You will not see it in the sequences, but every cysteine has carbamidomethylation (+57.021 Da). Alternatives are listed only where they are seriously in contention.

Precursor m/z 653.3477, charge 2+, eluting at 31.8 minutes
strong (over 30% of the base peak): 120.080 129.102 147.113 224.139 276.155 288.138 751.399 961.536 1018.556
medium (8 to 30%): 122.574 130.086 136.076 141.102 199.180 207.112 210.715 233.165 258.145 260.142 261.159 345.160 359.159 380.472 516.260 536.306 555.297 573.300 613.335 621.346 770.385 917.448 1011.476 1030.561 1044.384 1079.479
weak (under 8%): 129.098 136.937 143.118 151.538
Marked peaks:
147.113	y1
276.155	y2
536.306	y4
751.399	y6
961.536	y8
1018.556	y9
288.138	b2
345.160	b3
555.297	b5
770.385	b7
917.448	b8
129.102	y1-H2O
130.086	y1-NH3
258.145	y2-H2O
260.142	a2
233.165	FI-CO internal
261.159	FI internal
573.300	PISQF internal
120.080	immonium F
Candidate: [+27.9949]-MKGPISQFIEK
Assignment confidence: good
Other possibilities: none in contention
Modified residues: formylation on the N-terminus
Molecular formula: C59H96N14O17S
Monoisotopic mass: 1304.6799 Da
Explained intensity: 69%
Protein match: Deoxyhypusine synthase (Fjoh_2810, A5FG35)
Protein's organism: Flavobacterium johnsoniae
Order not fixed by the main ion series: M1-K2, P4-I5, S6-Q7

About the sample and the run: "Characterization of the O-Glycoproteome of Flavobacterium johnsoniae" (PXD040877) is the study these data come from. Organism(s): Flavobacterium johnsoniae UW101. Sample conditions: strain: UW101; extract: SDS-PAGE gel bands, trypsin digest. For digestion, trypsin was used. The peptides were measured on Orbitrap Fusion Lumos.